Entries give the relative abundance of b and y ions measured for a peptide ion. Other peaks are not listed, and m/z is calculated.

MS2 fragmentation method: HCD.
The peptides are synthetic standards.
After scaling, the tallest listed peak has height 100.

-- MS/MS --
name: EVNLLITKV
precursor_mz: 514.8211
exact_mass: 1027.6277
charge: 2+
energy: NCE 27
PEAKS
[118.086,34] y1
[229.118,34] b2
[246.181,43] y2
[343.161,17] b3
[347.229,69] y3
[456.245,14] b4
[460.313,99] y4
[569.329,8] b5
[573.397,100] y5
[686.481,25] y6
[783.461,9] b7
[800.524,83] y7
[911.556,6] b8

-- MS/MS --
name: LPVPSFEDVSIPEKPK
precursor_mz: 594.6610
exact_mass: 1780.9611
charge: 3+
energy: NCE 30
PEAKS
[147.113,1] y1
[211.144,49] b2
[244.166,2] y2
[299.682,5] y5(2+)
[310.213,15] b3
[356.224,57] y6(2+)
[399.740,19] y7(2+)
[449.274,2] y8(2+)
[494.297,3] b5
[506.787,2] y9(2+)
[598.356,14] y5
[641.366,6] b6
[644.843,5] y11(2+)
[688.359,9] y12(2+)
[711.440,100] y6
[736.885,82] y13(2+)
[786.419,12] y14(2+)
[798.472,27] y7
[834.946,5] y15(2+)
[885.435,33] b8
[897.540,6] y8
[984.504,8] b9
[1012.567,5] y9
[1141.610,3] y10

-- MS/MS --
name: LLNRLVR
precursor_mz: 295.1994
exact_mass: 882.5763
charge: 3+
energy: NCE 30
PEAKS
[175.119,26] y1
[272.190,4] y4(2+)
[274.187,7] y2
[329.211,41] y5(2+)
[385.753,100] y6(2+)
[387.271,12] y3
[497.319,5] b4

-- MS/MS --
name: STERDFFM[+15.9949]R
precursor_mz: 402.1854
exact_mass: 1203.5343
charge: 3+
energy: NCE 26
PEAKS
[175.119,5] y1
[189.087,11] b2
[235.115,3] y3(2+)
[295.132,1] b5(2+)
[322.154,10] y2
[444.213,11] y6(2+)
[469.223,15] y3
[508.735,100] y7(2+)
[559.258,58] y8(2+)
[589.258,5] b5
[616.291,3] y4
[731.318,2] y5
[736.326,5] b6

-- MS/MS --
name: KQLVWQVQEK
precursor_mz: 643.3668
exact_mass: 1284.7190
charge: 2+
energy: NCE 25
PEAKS
[147.113,25] y1
[257.161,29] b2
[276.155,30] y2
[370.245,33] b3
[392.229,3] b6(2+)
[404.214,30] y3
[409.214,5] y6(2+)
[441.763,3] b7(2+)
[458.748,3] y7(2+)
[469.313,53] b4
[503.282,30] y4
[505.793,3] b8(2+)
[570.314,41] b9(2+)
[579.319,26] y9(2+)
[631.341,40] y5
[655.393,18] b5
[783.451,12] b6
[817.420,100] y6
[882.520,16] b7
[916.489,55] y7
[1010.578,12] b8
[1029.573,95] y8
[1139.621,15] b9
[1157.631,53] y9

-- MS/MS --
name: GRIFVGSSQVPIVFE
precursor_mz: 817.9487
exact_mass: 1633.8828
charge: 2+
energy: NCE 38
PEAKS
[148.060,30] y1
[214.130,6] b2
[295.129,100] y2
[327.214,3] b3
[359.206,6] b7(2+)
[394.197,9] y3
[402.722,3] b8(2+)
[466.751,8] b9(2+)
[474.282,13] b4
[507.281,5] y4
[516.285,8] b10(2+)
[564.812,9] b11(2+)
[573.351,17] b5
[604.334,17] y5
[621.354,3] b12(2+)
[630.372,11] b6
[717.404,11] b7
[804.436,13] b8
[932.495,97] b9
[1031.563,87] b10
[1128.616,4] b11
[1241.700,31] b12
[1340.769,15] b13

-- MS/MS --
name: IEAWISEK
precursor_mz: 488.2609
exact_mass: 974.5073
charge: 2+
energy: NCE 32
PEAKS
[147.113,11] y1
[243.134,52] b2
[276.155,8] y2
[314.171,10] b3
[363.187,66] y3
[476.271,34] y4
[500.250,4] b4
[662.351,26] y5
[733.388,100] y6
[862.430,62] y7

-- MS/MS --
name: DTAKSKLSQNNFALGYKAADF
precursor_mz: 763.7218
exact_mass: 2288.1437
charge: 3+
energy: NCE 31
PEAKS
[166.086,28] y1
[217.082,33] b2
[281.113,28] y2
[288.119,4] b3
[352.150,4] y3
[416.214,10] b4
[423.187,6] y4
[503.246,12] b5
[537.283,15] b10(2+)
[551.282,38] y5
[594.304,28] b11(2+)
[631.341,12] b6
[667.839,20] b12(2+)
[703.357,30] b13(2+)
[714.346,24] y6
[744.425,17] b7
[759.899,11] b14(2+)
[771.367,100] y7
[773.370,7] y14(2+)
[788.410,6] b15(2+)
[831.457,9] b8
[869.942,9] b16(2+)
[884.451,82] y8
[937.476,22] y17(2+)
[955.488,80] y9
[959.516,9] b9
[1001.523,7] y18(2+)
[1005.026,6] b19(2+)
[1037.042,9] y19(2+)
[1062.540,6] b20(2+)
[1073.559,7] b10
[1102.557,29] y10
[1187.601,7] b11
[1216.600,7] y11
[1330.643,6] y12

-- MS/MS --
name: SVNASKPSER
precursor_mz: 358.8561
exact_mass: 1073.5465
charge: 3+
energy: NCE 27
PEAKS
[175.119,10] y1
[187.108,16] b2
[244.627,5] y4(2+)
[301.151,2] b3
[304.162,1] y2
[308.674,5] y5(2+)
[352.190,10] y6(2+)
[387.709,18] y7(2+)
[391.194,4] y3
[444.730,53] y8(2+)
[488.246,100] y4
[494.265,3] y9(2+)
[616.341,13] y5
[703.373,36] y6
[774.410,4] y7

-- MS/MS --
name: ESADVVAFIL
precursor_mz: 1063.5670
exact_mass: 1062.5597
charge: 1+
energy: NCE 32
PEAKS
[217.082,7] b2
[245.186,10] y2
[288.119,7] b3
[403.146,63] b4
[502.214,100] b5
[601.283,40] b6
[672.320,68] b7
[819.388,27] b8